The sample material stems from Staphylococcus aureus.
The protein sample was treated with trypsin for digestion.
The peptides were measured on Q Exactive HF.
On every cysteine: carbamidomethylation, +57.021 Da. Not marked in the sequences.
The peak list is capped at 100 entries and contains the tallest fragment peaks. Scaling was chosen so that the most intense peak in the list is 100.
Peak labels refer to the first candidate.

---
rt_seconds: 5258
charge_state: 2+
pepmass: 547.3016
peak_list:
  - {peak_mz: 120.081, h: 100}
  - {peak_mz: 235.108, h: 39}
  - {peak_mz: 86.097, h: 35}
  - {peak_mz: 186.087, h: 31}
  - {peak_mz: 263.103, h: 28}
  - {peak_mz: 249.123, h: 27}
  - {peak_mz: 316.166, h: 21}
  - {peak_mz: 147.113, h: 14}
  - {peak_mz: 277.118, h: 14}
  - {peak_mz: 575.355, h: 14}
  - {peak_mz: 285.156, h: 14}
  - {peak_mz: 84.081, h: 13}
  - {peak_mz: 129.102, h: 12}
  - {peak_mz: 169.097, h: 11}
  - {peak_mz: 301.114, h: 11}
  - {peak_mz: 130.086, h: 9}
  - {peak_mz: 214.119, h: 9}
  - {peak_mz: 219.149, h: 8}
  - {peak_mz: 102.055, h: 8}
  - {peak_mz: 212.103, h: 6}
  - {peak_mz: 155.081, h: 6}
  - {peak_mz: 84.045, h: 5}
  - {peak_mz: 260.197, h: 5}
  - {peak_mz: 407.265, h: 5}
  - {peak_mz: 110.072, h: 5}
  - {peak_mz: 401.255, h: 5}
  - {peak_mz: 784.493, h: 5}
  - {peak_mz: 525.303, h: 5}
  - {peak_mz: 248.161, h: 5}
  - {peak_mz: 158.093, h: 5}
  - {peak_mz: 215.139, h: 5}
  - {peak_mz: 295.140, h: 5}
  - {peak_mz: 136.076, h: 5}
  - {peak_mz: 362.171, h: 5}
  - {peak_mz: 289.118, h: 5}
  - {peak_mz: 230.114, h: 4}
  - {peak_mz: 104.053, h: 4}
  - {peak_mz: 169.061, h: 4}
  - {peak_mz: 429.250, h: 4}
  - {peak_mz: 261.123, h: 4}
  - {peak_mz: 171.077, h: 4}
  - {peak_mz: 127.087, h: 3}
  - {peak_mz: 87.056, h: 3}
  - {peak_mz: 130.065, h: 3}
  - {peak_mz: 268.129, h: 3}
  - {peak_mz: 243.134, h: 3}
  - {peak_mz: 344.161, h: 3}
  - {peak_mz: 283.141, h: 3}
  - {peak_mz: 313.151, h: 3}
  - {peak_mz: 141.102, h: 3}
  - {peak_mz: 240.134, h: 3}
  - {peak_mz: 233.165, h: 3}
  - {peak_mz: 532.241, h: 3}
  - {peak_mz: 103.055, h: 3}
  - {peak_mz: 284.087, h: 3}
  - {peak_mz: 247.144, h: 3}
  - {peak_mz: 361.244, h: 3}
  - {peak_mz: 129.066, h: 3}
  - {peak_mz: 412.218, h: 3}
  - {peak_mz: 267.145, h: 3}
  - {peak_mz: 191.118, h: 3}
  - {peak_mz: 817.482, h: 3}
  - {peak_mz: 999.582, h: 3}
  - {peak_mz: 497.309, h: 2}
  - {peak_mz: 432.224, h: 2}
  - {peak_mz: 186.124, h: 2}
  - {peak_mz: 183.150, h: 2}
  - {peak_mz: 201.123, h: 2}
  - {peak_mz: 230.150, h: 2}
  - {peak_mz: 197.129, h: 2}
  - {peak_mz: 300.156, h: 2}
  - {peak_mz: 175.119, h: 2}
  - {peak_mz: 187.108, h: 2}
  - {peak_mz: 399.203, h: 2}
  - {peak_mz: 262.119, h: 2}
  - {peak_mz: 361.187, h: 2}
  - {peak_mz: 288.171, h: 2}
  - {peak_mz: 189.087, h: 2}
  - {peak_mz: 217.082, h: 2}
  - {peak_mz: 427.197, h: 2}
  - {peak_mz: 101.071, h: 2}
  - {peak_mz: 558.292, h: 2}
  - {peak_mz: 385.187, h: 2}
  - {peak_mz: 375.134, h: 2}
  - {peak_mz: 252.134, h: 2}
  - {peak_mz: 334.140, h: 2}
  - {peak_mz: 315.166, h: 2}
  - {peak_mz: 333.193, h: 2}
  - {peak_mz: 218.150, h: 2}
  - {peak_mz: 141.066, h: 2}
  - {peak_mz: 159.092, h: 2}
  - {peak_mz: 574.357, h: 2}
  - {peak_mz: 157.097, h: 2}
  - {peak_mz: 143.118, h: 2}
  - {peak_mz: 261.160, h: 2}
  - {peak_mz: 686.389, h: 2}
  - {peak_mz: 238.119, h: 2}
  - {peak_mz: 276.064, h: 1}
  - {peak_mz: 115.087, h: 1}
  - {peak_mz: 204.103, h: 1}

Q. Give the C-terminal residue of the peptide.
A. That is lysine (K).

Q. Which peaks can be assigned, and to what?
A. y1 +K (147.113), y2 +I (260.197), y3 +F (407.265), y5 +PA (575.355), y7 +LE (817.482), b2 +FE (277.118), y1-H2O (129.102), y1-NH3 (130.086), y6-H2O (686.389), a2 (249.123), internal-PAF (316.166), internal-PAFI (429.250), E-H2O immonium (84.045), K-NH3 immonium (84.081), L/I immonium (86.097), E immonium (102.055), F immonium (120.081)

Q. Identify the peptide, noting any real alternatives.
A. FELEPAFIK
Confidence: near certain, 99%